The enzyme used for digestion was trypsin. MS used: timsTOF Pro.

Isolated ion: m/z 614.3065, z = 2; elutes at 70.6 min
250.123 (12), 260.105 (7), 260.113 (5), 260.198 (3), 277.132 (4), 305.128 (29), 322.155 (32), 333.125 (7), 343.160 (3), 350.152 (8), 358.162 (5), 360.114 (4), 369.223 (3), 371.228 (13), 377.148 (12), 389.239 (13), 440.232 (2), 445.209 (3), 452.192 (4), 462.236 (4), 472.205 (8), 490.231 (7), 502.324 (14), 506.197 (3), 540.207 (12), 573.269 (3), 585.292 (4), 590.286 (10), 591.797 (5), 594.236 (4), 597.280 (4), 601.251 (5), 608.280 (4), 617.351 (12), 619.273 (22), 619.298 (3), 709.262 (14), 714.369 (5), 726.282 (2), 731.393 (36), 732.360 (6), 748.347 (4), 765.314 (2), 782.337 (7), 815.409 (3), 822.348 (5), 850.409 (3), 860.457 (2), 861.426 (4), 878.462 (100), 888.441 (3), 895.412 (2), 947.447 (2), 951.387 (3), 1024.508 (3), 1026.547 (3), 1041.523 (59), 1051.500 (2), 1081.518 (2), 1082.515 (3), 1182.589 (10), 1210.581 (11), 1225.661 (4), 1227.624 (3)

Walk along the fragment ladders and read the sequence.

The precursor has m/z 614.3065 and charge 2+, which gives a neutral mass of 1226.598 Da.

y series, reading in from the C-terminus, initial value water plus a proton (19.018):
y2 260.198: +241.180 = a gap, perhaps K + L/I
y3 389.239: +129.041 = E
y4 502.324: +113.085 = L/I
y5 617.351: +115.027 = D
y6 731.393: +114.042 = N
y7 878.462: +147.069 = F
y8 1041.523: +163.061 = Y
Delta (MH+ - last y): 186.08 = W

Starting from a proton (1.007), the b series reads from the N-terminus:
b2 350.152: +349.145 = a gap, perhaps W + Y
b(n) 726.282: +376.130 = a stretch that the mass alone does not identify

Combined: WYFNDLE(241.180 Da). These steps give only the mass of each gap. I and L are not distinguished.

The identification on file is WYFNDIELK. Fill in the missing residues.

LK weighs 241.179, for the gap of 241.180.
Its calculated mass is 1226.597 Da, and the precursor gives 1226.598.

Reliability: 99%
Marked peaks:
  260.20 y2+
  322.16 a2+
  343.16 int NDI
  350.15 b2+
  358.16 int DIE
  371.23 y3-H2O+
  377.15 int FND
  389.24 y3+
  472.21 int NDIE
  490.23 int FNDI
  502.32 y4+
  540.21 int YFND
  594.24 b4-NH3+
  617.35 y5+
  709.26 b5-NH3+
  714.37 y6-NH3+
  726.28 b5+
  731.39 y6+
  822.35 b6-NH3+
  860.46 y7-H2O+
  861.43 y7-NH3+
  878.46 y7+
  951.39 b7-NH3+
  1024.51 y8-NH3+
  1041.52 y8+